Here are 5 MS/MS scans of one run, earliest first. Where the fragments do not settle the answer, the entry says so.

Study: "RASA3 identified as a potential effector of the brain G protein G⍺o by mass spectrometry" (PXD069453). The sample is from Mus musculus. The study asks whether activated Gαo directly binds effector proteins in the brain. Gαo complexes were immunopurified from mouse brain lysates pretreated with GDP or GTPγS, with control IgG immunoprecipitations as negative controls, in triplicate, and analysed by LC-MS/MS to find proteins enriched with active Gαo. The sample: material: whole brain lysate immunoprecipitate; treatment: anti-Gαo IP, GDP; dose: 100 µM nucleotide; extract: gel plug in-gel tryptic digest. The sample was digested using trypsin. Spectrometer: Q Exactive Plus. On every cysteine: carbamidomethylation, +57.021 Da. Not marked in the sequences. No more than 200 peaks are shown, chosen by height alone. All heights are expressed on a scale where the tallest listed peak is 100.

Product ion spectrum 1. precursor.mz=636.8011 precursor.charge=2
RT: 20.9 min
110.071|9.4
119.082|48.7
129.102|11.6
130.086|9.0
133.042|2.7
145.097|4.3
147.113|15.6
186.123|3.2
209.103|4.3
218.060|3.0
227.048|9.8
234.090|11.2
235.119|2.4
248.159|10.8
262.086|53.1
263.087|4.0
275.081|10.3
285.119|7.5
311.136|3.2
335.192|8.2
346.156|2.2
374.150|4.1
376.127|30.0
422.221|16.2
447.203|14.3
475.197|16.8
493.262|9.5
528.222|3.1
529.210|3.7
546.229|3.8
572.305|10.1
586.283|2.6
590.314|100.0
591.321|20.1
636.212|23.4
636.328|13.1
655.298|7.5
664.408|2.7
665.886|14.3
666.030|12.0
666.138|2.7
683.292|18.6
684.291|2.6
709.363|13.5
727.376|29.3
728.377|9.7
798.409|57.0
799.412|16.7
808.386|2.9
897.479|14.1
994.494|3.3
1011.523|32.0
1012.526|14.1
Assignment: unassigned

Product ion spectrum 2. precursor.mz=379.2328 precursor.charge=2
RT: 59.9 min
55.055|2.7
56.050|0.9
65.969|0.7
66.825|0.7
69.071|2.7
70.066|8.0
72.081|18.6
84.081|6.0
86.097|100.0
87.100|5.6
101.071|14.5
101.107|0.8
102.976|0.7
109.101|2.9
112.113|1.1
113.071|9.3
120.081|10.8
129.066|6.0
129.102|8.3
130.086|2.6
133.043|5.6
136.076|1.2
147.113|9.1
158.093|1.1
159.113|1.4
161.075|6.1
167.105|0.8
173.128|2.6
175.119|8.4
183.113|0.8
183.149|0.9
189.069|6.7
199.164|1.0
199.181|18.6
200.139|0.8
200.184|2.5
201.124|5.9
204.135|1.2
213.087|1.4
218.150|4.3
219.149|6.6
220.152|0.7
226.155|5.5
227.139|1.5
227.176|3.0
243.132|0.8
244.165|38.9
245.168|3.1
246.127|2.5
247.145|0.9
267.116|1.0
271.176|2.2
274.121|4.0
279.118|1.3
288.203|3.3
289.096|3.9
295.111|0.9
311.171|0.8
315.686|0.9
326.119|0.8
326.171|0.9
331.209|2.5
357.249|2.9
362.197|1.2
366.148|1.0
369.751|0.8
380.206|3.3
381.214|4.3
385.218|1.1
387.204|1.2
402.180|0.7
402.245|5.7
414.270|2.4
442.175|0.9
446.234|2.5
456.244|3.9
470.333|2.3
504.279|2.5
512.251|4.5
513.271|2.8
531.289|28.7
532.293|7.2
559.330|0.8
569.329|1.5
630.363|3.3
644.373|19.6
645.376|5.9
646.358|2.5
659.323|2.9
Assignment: unassigned

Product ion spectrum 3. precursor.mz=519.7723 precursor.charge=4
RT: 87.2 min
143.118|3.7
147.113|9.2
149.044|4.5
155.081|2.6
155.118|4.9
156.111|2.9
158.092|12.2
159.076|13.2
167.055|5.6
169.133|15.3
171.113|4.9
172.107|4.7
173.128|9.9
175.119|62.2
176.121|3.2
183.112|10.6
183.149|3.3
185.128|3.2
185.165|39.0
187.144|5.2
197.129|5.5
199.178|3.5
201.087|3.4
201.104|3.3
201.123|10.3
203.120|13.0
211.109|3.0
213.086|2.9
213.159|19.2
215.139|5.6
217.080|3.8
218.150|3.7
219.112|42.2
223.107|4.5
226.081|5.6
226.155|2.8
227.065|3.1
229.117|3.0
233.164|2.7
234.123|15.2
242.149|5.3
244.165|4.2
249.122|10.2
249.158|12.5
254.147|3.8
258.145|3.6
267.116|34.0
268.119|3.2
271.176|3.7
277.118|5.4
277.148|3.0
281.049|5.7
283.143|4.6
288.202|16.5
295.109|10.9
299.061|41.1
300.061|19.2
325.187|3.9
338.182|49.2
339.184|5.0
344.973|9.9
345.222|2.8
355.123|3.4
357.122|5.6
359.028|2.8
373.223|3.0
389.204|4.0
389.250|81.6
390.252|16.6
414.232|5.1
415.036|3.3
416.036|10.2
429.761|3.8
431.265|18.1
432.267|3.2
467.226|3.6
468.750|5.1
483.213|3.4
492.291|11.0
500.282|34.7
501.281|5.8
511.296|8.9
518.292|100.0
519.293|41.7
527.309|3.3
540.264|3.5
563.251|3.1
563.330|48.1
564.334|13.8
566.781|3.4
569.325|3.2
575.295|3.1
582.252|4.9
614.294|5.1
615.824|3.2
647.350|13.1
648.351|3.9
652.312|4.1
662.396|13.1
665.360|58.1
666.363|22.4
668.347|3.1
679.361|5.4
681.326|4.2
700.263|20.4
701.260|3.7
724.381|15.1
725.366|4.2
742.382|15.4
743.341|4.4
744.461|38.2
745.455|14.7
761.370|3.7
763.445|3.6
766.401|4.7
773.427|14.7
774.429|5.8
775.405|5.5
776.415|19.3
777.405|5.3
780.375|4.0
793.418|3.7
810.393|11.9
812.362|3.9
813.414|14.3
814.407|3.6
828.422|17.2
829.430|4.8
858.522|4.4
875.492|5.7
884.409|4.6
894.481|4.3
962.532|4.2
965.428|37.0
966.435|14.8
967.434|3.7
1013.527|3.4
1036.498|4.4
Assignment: VLQCHKPVQASYFETLR (firm)
Assigned peaks:
ion	m/z
y1-NH3	158.092
y1	175.119
y1 isotope	176.121
a2	185.165
b2	213.159
y2-NH3	271.176
y2	288.202
int. PVQ	325.187
y3	389.250
y3 isotope	390.252
y4-H2O	500.282
y4-H2O isotope	501.281
b11-H2O^2	615.824
y5-H2O	647.350
y5-H2O isotope	648.351
y5	665.360
y5 isotope	666.363
b6	766.401
y6	828.422
y6 isotope	829.430
Looks chimeric with: YLTVAAVFR (2+, m/z 520.30): y4 492.291, y5 563.330, y6 662.396, y7 763.445

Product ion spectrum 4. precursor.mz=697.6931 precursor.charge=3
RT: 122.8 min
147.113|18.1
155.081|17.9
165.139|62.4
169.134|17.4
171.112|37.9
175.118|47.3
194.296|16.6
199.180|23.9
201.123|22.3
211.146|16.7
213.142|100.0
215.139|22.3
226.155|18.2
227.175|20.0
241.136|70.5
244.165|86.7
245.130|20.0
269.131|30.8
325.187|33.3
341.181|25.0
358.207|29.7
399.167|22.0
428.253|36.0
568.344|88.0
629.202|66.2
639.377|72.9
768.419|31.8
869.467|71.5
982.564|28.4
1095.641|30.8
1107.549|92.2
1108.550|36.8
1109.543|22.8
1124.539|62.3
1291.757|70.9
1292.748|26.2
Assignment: unidentified

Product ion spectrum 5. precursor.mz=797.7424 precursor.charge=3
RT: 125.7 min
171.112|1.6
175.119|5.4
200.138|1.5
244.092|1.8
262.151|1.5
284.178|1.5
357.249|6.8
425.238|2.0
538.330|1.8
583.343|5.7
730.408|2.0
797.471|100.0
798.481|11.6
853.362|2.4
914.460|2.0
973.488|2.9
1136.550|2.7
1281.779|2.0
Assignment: NALKQETEVELYNEFPEPIK (good)
Assigned peaks:
ion	m/z
int. NE	244.092
y3	357.249
y5	583.343
y6	730.408
b8	914.460
y8	973.488
y9	1136.550